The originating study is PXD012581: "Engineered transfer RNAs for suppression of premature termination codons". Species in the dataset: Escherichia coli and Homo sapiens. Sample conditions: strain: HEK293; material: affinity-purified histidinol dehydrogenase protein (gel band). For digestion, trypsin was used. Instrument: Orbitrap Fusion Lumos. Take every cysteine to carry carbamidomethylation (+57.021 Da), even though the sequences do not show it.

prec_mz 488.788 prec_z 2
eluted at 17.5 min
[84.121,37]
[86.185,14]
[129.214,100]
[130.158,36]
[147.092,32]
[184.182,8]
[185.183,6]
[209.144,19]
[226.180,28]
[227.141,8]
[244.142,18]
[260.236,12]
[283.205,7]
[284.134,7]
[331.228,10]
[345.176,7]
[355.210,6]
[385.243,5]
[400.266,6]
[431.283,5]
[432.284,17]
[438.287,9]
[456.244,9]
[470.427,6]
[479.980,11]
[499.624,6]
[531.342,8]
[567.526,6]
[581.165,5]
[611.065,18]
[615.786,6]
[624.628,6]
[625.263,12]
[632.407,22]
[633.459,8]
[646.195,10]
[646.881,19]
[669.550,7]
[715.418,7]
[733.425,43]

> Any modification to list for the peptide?
The answer is no.

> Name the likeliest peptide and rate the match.
DKTTVTALK
Confidence: confident

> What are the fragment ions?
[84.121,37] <?>
[86.185,14] <?>
[129.214,100] <?>
[130.158,36] <?>
[147.092,32] <?>
[184.182,8] <?>
[185.183,6] <?>
[209.144,19] <?>
[226.180,28] <?>
[227.141,8] <?>
[244.142,18] <?>
[260.236,12] <?>
[283.205,7] <?>
[284.134,7] <?>
[331.228,10] <y3>
[345.176,7] <b3>
[355.210,6] <?>
[385.243,5] <?>
[400.266,6] <?>
[431.283,5] <y8^2>
[432.284,17] <y4>
[438.287,9] <?>
[456.244,9] <?>
[470.427,6] <?>
[479.980,11] <?>
[499.624,6] <?>
[531.342,8] <y5>
[567.526,6] <?>
[581.165,5] <?>
[611.065,18] <?>
[615.786,6] <?>
[624.628,6] <?>
[625.263,12] <?>
[632.407,22] <y6>
[633.459,8] <?>
[646.195,10] <?>
[646.881,19] <?>
[669.550,7] <?>
[715.418,7] <y7-H2O>
[733.425,43] <y7>

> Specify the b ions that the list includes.
b3.

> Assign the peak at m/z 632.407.
m/z 632.407, ion y6, the last 6 residues (TVTALK), charge 1+.